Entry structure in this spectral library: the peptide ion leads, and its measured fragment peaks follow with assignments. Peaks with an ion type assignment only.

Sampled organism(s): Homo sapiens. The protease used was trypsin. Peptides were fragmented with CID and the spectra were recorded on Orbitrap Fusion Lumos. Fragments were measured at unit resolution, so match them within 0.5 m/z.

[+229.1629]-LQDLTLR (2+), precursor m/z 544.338
-----
175.09 : 0.06 (y_1)
271.22 : 0.03 (y_2-NH3)
315.33 : 0.03 (a_1)
343.27 : 0.06 (b_1)
389.29 : 0.01 (y_3)
471.36 : 0.05 (b_2)
484.40 : 0.03 (y_4-H2O)
502.35 : 0.92 (y_4)
503.36 : 0.03 (y_4 isotope)
535.48 : 0.12 (parent-H2O^2+)
586.43 : 1.00 (b_3)
617.46 : 0.03 (y_5)
699.46 : 0.08 (b_4)
745.50 : 0.10 (y_6)
782.57 : 0.07 (b_5-H2O)
800.55 : 0.17 (b_5)
895.63 : 0.06 (b_6-H2O)
913.70 : 0.13 (b_6)
-----
Probability: 99%

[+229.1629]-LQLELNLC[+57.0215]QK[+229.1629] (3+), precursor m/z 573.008
-----
332.94 : 0.15 (y_3^2+)
343.29 : 0.05 (b_1)
376.35 : 0.36 (y_1)
377.30 : 0.10 (y_1 isotope)
389.45 : 0.13 (y_4^2+)
414.13 : 0.13 (b_5^2+)
446.57 : 0.09 (y_5^2+)
471.16 : 0.20 (b_6^2+)
487.36 : 0.04 (y_2-NH3)
504.40 : 0.44 (y_2)
527.69 : 1.00 (b_7^2+)
664.50 : 0.36 (y_3)
665.43 : 0.21 (y_3 isotope)
713.52 : 0.10 (b_4)
777.58 : 0.05 (y_4)
826.62 : 0.07 (b_5)
940.69 : 0.12 (b_6)
1053.80 : 0.06 (b_7)
-----
Probability: 99%